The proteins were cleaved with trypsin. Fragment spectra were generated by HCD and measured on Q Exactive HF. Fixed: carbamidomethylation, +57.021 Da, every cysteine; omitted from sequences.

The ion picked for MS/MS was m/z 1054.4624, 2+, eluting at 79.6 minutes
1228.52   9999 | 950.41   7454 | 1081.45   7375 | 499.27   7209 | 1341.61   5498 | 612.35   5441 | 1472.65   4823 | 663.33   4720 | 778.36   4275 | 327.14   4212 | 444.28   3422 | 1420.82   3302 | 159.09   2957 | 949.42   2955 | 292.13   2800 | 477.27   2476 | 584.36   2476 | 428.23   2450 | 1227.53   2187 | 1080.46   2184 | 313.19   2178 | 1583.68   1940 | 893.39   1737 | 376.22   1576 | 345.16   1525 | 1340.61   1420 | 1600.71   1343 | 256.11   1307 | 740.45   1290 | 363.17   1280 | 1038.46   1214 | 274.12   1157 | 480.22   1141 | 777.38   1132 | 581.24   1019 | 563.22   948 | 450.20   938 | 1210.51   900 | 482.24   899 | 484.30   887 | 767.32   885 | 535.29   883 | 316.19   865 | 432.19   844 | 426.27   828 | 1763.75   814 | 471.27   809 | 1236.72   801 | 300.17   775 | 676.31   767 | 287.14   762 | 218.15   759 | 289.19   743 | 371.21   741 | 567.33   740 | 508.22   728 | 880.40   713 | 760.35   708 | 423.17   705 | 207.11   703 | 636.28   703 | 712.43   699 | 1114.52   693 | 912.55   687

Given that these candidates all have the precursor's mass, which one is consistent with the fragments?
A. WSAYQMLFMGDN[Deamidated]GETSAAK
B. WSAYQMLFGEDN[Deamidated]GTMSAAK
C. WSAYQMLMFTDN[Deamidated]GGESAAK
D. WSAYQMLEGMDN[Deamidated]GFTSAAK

Choice A (WSAYQMLFMGDN[Deamidated]GETSAAK).

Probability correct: 98%
Marked peaks:
1228.52 → y12+
950.41 → y10+
1081.45 → y11+
1341.61 → y13+
1472.65 → y14+
663.33 → y7+
778.36 → y8+
327.14 → b3-H2O+
159.09 → W immonium
292.13 → int(YQ)
477.27 → y5+
1583.68 → y15-NH3+
893.39 → y9+
376.22 → y4+
345.16 → b3+
1600.71 → y15+
256.11 → b2-H2O+
363.17 → int(AYQ)
274.12 → b2+
480.22 → a4+
450.20 → int(SAYQ)
1210.51 → y12-H2O+
767.32 → b6+
1763.75 → y16+
218.15 → y2+
289.19 → y3+
508.22 → b4+
880.40 → b7+
760.35 → y8-H2O+
423.17 → int(YQM)
636.28 → b5+